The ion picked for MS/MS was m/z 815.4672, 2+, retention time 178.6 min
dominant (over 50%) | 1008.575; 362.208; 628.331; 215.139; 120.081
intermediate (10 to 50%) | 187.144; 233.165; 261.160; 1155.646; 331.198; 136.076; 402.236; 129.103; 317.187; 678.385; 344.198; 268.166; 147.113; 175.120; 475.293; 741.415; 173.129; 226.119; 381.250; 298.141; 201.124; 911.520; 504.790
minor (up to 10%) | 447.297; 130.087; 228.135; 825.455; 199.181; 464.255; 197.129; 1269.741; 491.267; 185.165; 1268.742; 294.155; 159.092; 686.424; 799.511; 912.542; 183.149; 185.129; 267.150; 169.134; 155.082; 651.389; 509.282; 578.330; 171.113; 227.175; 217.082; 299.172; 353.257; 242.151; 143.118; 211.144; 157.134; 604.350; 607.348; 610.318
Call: TLFIFPGLLPEAPSK
How sure: 99%
Modified residues: none
Chemical formula: C80H124N16O20
Mass error: +1.3 ppm
Matched intensity: 76%
Cleavages seen: 10 of 14
Protein match: Protein GPR108 (GPR108, Q9NPR9)
Precursor neutral mass: 1628.920 Da
Interpreted peaks:
mz,ion
120.081,imm F
129.103,y1-H2O
130.087,y1-NH3
143.118,internal GL-CO
147.113,y1
155.082,internal PG
171.113,internal GL
183.149,internal LP-CO
187.144,a2
197.129,b2-H2O
199.181,internal LL-CO
211.144,internal LP
215.139,b2
227.175,internal LL
233.165,internal LF-CO
261.160,internal LF
268.166,internal PGL
298.141,internal PEA
331.198,y3
344.198,b3-H2O
362.208,b3
381.250,internal PGLL
402.236,y4
447.297,a4
475.293,b4
504.790,y10++
578.330,y11++
604.350,b5-H2O
607.348,internal PGLLPE
610.318,y6-H2O
628.331,y6
741.415,y7
911.520,y9
1008.575,y10
1155.646,y11

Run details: The origin of the sample is Homo sapiens. Experimental condition: run type: fraction series; strain: HEK293; material: cells; dose: 250 µg peptide; fraction: 04. Proteolysis: trypsin. Ions fragmented via HCD.